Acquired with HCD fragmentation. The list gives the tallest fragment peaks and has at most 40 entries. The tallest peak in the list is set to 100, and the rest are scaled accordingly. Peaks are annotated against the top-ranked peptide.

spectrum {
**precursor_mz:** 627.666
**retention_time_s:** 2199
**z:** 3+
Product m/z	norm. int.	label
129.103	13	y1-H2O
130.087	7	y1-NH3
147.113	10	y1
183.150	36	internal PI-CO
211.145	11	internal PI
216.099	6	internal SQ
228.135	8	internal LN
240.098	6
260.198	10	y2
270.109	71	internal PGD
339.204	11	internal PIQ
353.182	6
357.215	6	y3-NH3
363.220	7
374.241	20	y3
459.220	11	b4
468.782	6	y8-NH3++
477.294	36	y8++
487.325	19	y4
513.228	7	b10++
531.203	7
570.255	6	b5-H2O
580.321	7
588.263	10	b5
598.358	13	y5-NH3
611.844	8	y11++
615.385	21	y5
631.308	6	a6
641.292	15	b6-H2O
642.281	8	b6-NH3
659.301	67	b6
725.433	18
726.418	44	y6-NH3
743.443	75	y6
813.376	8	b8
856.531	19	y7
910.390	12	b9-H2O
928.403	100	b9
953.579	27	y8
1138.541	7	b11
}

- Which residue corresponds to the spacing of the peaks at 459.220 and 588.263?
  Gap of 129.043 observed, consistent with residue mass 129.043 for glutamate (E).

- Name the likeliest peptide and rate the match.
  KSQDEAPGDPIQQLNLK [99%]

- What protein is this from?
  Fermitin family homolog 3 (FERMT3, Q86UX7), residues 389 to 405.